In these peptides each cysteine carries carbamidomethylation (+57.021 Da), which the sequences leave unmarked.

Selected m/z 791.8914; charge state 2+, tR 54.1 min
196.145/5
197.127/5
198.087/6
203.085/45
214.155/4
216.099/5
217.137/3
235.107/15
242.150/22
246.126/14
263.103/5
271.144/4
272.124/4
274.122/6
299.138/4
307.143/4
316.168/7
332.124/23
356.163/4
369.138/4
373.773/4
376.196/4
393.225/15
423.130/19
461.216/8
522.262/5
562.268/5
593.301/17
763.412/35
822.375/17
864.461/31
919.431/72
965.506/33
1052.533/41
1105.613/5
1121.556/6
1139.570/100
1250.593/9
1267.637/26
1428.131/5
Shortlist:
1) AMLQSSTTGLAEAFR [90%]
Calculated mass: 1581.7821 Da
Precursor error: -8.7 ppm
Share of listed intensity explained: 64%
Cleavages seen: 10 of 14
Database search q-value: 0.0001
Protein: DM10 domain-containing protein (LMXM_27_0870, E9AYY9)
Species: Leishmania mexicana
Precursor neutral mass: 1581.768 Da
Order not shown by the fragments: A1-M2, G9-L10, A13-R15
Annotated peaks:
m/z 198.09: internal QS-H2O
m/z 203.09: b2
m/z 214.16: internal LQ-CO
m/z 216.10: internal QS
m/z 242.15: internal LQ
m/z 272.12: internal AEA
m/z 316.17: b3
m/z 376.20: y3-NH3
m/z 393.23: y3
m/z 522.26: y4
m/z 593.30: y5
m/z 763.41: y7
m/z 864.46: y8
m/z 965.51: y9
m/z 1052.53: y10
m/z 1121.56: y11-H2O
m/z 1139.57: y11
m/z 1250.59: y12-NH3
m/z 1267.64: y12

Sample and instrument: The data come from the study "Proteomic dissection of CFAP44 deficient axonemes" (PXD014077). The sample originates from Leishmania mexicana MHOM/GT/2001/U1103. Proteins were cut into peptides with trypsin. Spectra were recorded on Q Exactive using HCD fragmentation.